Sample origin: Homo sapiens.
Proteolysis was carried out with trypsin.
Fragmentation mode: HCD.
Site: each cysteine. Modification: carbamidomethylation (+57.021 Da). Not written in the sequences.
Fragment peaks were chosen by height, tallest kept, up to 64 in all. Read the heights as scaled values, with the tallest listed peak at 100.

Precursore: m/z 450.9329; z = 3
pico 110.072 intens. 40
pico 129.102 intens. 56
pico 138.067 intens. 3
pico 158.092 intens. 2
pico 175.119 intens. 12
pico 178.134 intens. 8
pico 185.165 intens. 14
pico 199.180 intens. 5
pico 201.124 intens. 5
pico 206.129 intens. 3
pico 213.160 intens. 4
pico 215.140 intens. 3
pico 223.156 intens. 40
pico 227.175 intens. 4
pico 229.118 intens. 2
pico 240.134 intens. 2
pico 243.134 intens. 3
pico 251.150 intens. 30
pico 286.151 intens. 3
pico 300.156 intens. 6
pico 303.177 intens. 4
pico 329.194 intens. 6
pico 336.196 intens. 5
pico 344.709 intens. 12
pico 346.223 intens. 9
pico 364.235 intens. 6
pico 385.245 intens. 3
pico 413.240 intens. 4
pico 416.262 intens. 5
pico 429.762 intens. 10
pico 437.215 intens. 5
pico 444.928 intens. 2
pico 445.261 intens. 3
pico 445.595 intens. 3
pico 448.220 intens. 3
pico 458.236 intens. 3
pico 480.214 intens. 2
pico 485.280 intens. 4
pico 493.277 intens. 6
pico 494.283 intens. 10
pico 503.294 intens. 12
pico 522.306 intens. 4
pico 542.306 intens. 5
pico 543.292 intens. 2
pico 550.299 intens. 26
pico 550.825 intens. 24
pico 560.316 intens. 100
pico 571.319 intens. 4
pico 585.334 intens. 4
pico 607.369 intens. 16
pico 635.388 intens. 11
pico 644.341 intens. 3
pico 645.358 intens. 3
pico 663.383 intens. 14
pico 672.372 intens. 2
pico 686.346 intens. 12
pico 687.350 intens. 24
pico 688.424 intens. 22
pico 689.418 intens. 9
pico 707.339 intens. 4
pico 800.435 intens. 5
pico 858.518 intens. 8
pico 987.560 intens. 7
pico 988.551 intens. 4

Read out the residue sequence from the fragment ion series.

From precursor m/z 450.9329 and charge 3+, the neutral mass comes to 1349.777 Da.

The y ladder begins at 19.018 (water plus a proton) and is read from the C-terminus:
y1 175.119: +156.101 = R
y2 303.177: +128.058 = Q
y3 416.262: +113.085 = L/I
y4 503.294: +87.032 = S
y5 560.316: +57.022 = G
y? 858.518: +298.202 = a gap, not read here
y? 987.560: +129.042 = E
What remains between the final y ion and the whole peptide (MH+)? 363.22 = a gap, not read here

From the N-terminus, the b series, with one proton (1.007) as its origin:
b2 251.150: +250.143 = perhaps H + L/I (order unknown)
b3 364.235: +113.085 = L/I
b4 493.277: +129.042 = E
b5 550.299: +57.022 = G
b6 663.383: +113.084 = L/I

Between the cleavages of b 663.383 and y 560.316, by the precursor mass: 128.09 = K

Putting the steps together: <gap 250.143>LEGLKGSLQR. This is not a full sequence. Read L as L or I.

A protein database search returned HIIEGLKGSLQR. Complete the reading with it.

HI accounts for the 250.143 gap (calc. 250.143).
Peptide mass: 1349.778 Da (calculated).

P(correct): 0.99
Fragment assignments: 110.072 [imm. H] | 158.092 [y_1-NH3] | 175.119 [y_1] | 199.180 [internal-II-CO] | 201.124 [internal-SL] | 215.140 [internal-IE-CO] | 223.156 [a_2] | 227.175 [internal-II] | 243.134 [internal-IE] | 251.150 [b_2] | 286.151 [y_2-NH3] | 300.156 [internal-IEG] | 303.177 [y_2] | 336.196 [y_6-NH3(2+)] | 344.709 [y_6(2+)] | 346.223 [b_3-H2O] | 364.235 [b_3] | 413.240 [internal-IIEG] | 416.262 [y_3] | 429.762 [y_8(2+)] | 444.928 [parent-H2O(3+)] | 445.261 [parent-NH3(3+)] | 445.595 [parent-NH3(3+)+i] | 485.280 [y_4-H2O] | 493.277 [b_4] | 494.283 [y_9(2+)] | 503.294 [y_4] | 522.306 [a_5] | 542.306 [y_5-H2O] | 543.292 [y_5-NH3] | 550.299 [b_5] | 550.825 [y_10(2+)] | 560.316 [y_5] | 607.369 [y_11(2+)] | 635.388 [a_6] | 663.383 [b_6] | 858.518 [y_8] | 987.560 [y_9]